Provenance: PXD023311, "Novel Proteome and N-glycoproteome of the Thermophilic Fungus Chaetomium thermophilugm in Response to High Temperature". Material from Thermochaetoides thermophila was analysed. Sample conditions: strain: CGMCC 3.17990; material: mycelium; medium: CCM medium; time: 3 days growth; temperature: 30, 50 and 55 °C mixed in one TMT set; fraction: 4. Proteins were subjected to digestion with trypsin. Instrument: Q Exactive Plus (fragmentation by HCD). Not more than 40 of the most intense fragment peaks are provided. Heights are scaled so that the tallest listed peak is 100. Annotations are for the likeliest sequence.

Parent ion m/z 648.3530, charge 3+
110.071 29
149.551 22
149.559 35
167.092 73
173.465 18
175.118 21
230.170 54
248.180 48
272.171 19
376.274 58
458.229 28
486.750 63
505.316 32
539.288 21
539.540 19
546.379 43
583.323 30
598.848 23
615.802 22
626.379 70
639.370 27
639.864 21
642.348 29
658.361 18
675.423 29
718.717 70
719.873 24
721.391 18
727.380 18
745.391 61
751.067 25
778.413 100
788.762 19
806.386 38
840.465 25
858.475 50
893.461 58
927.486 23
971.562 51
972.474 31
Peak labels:
376.274,y1
505.316,y2
721.391,y4
778.413,y5
486.750,y6++
658.361,b4
745.391,b5
858.475,b6
971.562,b7
583.323,b8++
719.873,b11++
727.380,b5-H2O
840.465,b6-H2O
642.348,parent-H2O+++
110.071,imm H
230.170,tag ion
Leading candidate: [TMT6plex]-EEAVSIIH[Carbamidomethyl]GTDEK[TMT6plex] (prob. 0.90)
Elemental formula: C78[13C]8H141N19[15N]2O29 | Monoisotopic mass: 1942.0413 Da | Mass error: -2.1 ppm | Share of listed intensity explained: 45% | Backbone bonds with an ion: 8 of 12 | Order not shown by the fragments: E1-V4, T10-D11